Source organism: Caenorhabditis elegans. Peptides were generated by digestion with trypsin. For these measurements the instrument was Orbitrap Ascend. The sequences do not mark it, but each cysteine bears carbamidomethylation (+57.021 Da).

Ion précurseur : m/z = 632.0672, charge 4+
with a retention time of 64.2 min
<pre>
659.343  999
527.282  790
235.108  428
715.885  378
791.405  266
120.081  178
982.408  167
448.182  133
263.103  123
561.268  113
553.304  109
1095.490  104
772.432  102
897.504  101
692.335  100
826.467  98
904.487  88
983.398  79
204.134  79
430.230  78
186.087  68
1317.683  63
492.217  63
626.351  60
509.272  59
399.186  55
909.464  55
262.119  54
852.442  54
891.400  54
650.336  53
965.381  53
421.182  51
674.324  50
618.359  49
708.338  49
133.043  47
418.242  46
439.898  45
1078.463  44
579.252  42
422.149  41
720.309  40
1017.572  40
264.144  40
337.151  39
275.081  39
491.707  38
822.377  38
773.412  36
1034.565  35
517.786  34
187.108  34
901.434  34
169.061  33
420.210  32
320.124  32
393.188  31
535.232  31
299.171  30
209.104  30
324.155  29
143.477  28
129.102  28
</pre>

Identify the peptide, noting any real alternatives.
DFGQIFNCLLPDAHASLVPPEGK
Posterior probability: 0.99
Alternatives: none

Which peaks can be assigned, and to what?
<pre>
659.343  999 y13++
527.282  790 y5+
235.108  428 a2+
715.885  378 y14++
791.405  266 none
120.081  178 Imm-F
982.408  167 b8+
448.182  133 b4+
263.103  123 b2+
561.268  113 b5+
553.304  109 y11++
1095.490  104 b9+
772.432  102 y15++
897.504  101 y9+
692.335  100 none
826.467  98 y8+
904.487  88 none
983.398  79 none
204.134  79 y2+
430.230  78 y4+
186.087  68 int GQ
1317.683  63 y13+
492.217  63 int PDAHA
626.351  60 y6+
509.272  59 y5-H2O+
399.186  55 none
909.464  55 y17++
262.119  54 int FN
852.442  54 y16++
891.400  54 none
650.336  53 y13-H2O++
965.381  53 b8-NH3+
421.182  51 int PDAH
674.324  50 none
618.359  49 none
708.338  49 b6+
133.043  47 Imm-C(cam)
418.242  46 none
439.898  45 y13+++
1078.463  44 b9-NH3+
579.252  42 int PDAHAS
422.149  41 int FNC
720.309  40 none
1017.572  40 none
264.144  40 y5++
337.151  39 none
275.081  39 int NC
491.707  38 none
822.377  38 b7+
773.412  36 none
1034.565  35 y10+
517.786  34 y10++
187.108  34 y2-NH3+
901.434  34 none
169.061  33 none
420.210  32 none
320.124  32 b3+
393.188  31 none
535.232  31 int IFNC
299.171  30 int GQI
209.104  30 int AH
324.155  29 int PPE
143.477  28 none
129.102  28 y1-H2O+
</pre>

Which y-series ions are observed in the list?
y2, y4, y5, y6, y8, y9, y10, y11, y13, y14, y15, y16 and y17.

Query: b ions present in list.
b2, b3, b4, b5, b6, b7, b8 and b9.

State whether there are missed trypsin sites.
Missed sites: 0.

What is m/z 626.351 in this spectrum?
m/z 626.351 is y6+: the last 6 residues (VPPEGK), charge 1+.